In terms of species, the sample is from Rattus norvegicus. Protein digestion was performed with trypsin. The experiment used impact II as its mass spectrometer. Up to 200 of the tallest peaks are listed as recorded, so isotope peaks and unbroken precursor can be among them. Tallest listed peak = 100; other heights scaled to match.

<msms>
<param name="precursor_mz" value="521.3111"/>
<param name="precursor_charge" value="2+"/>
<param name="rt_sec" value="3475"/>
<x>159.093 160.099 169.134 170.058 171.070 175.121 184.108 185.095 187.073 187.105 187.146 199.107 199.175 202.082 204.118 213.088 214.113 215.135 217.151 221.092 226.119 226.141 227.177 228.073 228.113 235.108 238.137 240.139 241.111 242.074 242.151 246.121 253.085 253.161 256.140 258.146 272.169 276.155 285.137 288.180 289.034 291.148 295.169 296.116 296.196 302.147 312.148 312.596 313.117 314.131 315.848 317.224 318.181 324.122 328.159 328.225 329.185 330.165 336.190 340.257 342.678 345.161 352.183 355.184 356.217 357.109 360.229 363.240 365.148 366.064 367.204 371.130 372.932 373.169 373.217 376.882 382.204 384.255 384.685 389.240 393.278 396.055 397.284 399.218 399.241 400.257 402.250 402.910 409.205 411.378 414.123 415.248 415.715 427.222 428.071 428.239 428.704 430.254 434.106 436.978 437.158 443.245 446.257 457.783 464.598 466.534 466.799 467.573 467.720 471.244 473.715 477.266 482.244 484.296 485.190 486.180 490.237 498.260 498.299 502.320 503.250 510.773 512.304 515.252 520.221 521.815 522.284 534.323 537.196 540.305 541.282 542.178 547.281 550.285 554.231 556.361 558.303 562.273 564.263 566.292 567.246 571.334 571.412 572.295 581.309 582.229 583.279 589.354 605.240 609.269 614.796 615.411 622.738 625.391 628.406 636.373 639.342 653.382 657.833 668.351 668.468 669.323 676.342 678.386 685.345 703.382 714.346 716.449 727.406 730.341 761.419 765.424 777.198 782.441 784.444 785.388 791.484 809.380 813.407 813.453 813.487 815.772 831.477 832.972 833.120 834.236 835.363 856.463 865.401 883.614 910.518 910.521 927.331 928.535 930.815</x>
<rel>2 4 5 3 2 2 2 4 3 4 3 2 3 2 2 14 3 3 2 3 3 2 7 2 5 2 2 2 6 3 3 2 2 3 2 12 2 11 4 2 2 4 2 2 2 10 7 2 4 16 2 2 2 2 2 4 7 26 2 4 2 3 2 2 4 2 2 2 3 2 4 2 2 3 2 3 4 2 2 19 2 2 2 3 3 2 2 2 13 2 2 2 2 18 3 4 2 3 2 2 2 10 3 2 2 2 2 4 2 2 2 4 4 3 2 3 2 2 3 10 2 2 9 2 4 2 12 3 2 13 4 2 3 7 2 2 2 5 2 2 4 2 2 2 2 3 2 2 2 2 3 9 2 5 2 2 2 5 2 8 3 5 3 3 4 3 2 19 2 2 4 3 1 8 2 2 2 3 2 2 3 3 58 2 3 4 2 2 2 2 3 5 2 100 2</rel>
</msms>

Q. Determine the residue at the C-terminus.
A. Lysine (K)

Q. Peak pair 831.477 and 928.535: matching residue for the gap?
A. The residue mass of proline (P) is 97.053, which matches the gap of 97.058.

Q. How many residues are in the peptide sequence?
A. Residues: 9.

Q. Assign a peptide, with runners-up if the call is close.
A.
1. LPDTLLLEK [very high]

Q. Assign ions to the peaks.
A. 276.155 (y2+), 389.240 (y3+), 502.320 (y4+), 615.411 (y5+), 716.449 (y6+), 831.477 (y7+), 928.535 (y8+), 427.222 (b4+), 540.305 (b5+), 653.382 (b6+), 258.146 (y2-H2O+), 813.487 (y7-H2O+), 910.521 (y8-H2O+), 409.205 (b4-H2O+), 625.391 (a6+), 512.304 (parent-H2O++), 213.088 (PD internal), 227.177 (LL internal), 328.225 (TLL internal), 330.165 (DTL internal), 340.257 (LLL internal), 356.217 (LLE internal)